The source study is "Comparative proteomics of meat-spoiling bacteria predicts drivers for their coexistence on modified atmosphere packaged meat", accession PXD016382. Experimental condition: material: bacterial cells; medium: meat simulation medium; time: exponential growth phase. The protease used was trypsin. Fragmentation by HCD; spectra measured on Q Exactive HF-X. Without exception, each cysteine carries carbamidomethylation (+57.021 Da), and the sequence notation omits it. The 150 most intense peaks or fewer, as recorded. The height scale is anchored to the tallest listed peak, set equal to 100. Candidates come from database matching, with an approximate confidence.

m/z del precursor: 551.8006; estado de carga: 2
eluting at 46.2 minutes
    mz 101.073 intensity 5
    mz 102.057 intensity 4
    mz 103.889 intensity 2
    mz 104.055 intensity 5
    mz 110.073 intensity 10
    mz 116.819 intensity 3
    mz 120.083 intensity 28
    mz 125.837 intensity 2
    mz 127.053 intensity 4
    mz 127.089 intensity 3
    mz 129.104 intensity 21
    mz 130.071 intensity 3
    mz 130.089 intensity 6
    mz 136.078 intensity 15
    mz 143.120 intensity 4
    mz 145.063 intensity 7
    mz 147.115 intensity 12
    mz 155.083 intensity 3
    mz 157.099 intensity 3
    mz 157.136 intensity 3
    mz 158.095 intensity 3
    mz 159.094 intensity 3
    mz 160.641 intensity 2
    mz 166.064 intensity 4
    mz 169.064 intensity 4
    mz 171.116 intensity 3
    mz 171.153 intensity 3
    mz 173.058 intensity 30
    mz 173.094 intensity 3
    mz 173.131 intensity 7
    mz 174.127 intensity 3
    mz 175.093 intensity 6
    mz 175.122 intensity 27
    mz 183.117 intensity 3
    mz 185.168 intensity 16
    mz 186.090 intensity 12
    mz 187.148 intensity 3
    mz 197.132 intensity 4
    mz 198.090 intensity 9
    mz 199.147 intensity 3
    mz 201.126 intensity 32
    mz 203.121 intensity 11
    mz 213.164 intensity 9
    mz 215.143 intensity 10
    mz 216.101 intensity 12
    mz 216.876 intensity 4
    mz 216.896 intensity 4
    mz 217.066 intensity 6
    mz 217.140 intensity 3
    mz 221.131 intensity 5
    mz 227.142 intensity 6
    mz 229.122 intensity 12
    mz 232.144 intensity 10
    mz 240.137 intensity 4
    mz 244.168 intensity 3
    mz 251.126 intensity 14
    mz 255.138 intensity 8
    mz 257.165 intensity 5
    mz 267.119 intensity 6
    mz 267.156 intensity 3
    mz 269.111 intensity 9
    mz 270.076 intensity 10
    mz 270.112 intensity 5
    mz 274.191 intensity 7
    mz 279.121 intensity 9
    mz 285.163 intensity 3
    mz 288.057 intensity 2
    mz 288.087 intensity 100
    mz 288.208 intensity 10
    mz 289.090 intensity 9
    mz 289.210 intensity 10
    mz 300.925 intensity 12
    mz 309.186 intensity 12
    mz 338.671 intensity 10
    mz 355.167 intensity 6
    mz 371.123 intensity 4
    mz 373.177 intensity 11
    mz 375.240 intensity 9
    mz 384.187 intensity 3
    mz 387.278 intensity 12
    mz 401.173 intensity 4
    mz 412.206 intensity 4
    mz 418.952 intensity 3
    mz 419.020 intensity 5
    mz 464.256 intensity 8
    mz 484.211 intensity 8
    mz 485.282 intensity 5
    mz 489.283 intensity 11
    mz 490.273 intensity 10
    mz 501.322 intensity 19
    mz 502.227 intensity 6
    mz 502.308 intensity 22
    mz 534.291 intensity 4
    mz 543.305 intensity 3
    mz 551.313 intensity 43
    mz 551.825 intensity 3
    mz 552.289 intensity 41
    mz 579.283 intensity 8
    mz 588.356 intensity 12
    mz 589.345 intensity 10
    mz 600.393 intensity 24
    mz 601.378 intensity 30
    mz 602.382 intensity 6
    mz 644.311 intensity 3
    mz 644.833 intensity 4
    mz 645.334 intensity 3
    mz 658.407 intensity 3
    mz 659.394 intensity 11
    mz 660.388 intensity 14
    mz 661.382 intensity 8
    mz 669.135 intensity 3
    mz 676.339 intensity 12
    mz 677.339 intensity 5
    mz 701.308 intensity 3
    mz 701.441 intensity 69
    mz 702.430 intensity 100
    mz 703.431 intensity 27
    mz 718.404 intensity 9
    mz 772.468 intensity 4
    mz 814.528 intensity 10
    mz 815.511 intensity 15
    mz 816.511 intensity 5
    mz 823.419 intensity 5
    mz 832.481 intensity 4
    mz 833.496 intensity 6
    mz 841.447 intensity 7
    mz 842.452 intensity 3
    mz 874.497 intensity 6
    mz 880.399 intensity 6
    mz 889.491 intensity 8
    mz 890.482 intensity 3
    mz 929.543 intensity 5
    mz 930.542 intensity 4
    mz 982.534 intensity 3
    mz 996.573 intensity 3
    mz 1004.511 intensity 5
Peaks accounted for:
175.122: y1
274.191: y2
387.278: y3
502.308: y4
601.378: y5
702.430: y6
815.511: y7
173.058: b2
288.087: b3
401.173: b4
502.227: b5
158.095: y1-NH3
257.165: y2-NH3
485.282: y4-NH3
270.076: b3-H2O
484.211: b5-H2O
145.063: a2
373.177: a4
289.090: b3 iso1
602.382: y5 iso1
703.431: y6 iso1
816.511: y7 iso1
Best hit: DGDITVN[Deamidated]IVR [very likely] / DGDITVNIVR selected as M+1 [long shot]
Chemical formula: C46H79N13O18; Calculated mass: 1101.5666 Da; Explained intensity: 32%; Cleavages seen: 8 of 9; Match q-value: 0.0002; Protein: Large ribosomal subunit assembly factor BipA (typA, A0A1D2L7H3); Position in protein: 534-543; Neutral mass: 1101.587 Da; Residues the ladder does not order: D1-G2